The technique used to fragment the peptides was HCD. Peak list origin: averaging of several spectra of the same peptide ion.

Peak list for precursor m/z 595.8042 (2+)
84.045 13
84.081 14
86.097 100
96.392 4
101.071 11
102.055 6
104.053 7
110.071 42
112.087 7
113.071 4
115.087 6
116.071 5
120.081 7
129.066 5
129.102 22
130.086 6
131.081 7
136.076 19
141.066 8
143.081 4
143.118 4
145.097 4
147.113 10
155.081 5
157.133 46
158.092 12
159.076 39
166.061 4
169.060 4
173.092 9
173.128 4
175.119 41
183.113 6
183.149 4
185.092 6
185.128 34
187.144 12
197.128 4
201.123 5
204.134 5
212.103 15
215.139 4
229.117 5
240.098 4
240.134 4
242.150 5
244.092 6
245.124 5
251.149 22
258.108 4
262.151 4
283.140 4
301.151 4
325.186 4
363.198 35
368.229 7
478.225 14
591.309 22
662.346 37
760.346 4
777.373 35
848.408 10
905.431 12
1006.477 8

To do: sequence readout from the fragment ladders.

Since the precursor at m/z 595.8042 has charge 2+, its neutral mass is 1189.594 Da.

Reading from the C-terminal end, the y series starts at water plus a proton (19.018):
y1 175.119: +156.101 = R
y2 262.151: +87.032 = S
y3 363.198: +101.047 = T
y4 478.225: +115.027 = D
y5 591.309: +113.084 = L/I
y6 662.346: +71.037 = A
y7 777.373: +115.027 = a mass that would fit D
y8 848.408: +71.035 = A
y9 905.431: +57.023 = G
y10 1006.477: +101.046 = T
The whole peptide (MH+) lies 184.12 above the last y ion, matching perhaps A + L/I (order unknown)

That gives <gap 184.12>TGA<gap 115.027>ALDTSR; these steps do not settle the rest. Any L could be I.

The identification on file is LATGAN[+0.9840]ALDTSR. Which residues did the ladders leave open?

184.12 = LA (calculated 184.121)
115.027 = N[+0.9840] (calculated 115.027)
Total: 1189.594 Da calculated, 1189.594 Da from the precursor.

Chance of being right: 99%
Ions assigned: 86.097 = imm(L/I); 101.071 = GA-CO internal; 112.087 = imm(R-NH3); 129.066 = GA internal; 131.081 = TG-CO internal; 141.066 = TG-H2O internal; 145.097 = AT-CO internal; 155.081 = AT-H2O internal; 157.133 = a2+; 158.092 = y1-NH3+; 159.076 = TG internal; 173.092 = AT internal; 175.119 = y1+; 185.128 = b2+; 201.123 = LD-CO internal; 229.117 = LD internal; 244.092 = GAN[+0.9840] internal; 245.124 = y2-NH3+; 258.108 = AN[+0.9840]A internal; 262.151 = y2+; 301.151 = ATGA internal; 325.186 = b4-H2O+; 363.198 = y3+; 478.225 = y4+; 591.309 = y5+; 662.346 = y6+; 760.346 = y7-NH3+; 777.373 = y7+; 848.408 = y8+; 905.431 = y9+; 1006.477 = y10+